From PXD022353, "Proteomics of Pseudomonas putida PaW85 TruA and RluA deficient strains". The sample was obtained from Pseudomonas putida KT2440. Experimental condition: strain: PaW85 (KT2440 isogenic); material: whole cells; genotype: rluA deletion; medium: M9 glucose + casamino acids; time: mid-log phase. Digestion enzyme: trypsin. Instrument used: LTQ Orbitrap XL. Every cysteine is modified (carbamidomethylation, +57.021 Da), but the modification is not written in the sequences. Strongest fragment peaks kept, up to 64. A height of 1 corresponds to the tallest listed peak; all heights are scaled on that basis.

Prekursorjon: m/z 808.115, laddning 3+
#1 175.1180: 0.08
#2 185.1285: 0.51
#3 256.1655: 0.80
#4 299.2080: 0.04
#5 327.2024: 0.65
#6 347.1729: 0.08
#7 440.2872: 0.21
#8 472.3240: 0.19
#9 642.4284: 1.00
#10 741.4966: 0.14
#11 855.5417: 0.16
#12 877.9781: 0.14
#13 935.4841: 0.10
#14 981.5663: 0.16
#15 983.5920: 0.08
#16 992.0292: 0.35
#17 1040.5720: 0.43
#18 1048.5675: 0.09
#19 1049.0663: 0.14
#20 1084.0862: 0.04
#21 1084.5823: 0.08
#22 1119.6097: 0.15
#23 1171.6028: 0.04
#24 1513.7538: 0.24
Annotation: {"175.1180": "y1", "472.3240": "y4", "642.4284": "y6", "741.4966": "y7", "855.5417": "y8", "983.5920": "y9", "1513.7538": "y14", "877.9781": "y16^2", "935.4841": "y17^2", "992.0292": "y18^2", "1048.5675": "y19^2", "1084.0862": "y20^2", "1119.6097": "y21^2", "185.1285": "b2", "256.1655": "b3", "327.2024": "b4", "440.2872": "b5", "299.2080": "a4", "1049.0663": "y19^2 M+1", "1084.5823": "y20^2 M+1"}
Assignment: ALAAIIDLKGDNEDQNVGIALLR (prob. 99%)
PTMs: none
Elemental formula: C105H180N30O35
Monoisotopic mass: 2421.3227 Da
Share of listed intensity explained: 88%
Cleavages seen: 13 of 22
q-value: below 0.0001
Residues the ladder does not order: A1-L2, L8-K9, G10-D14, G18-I19, A20-L22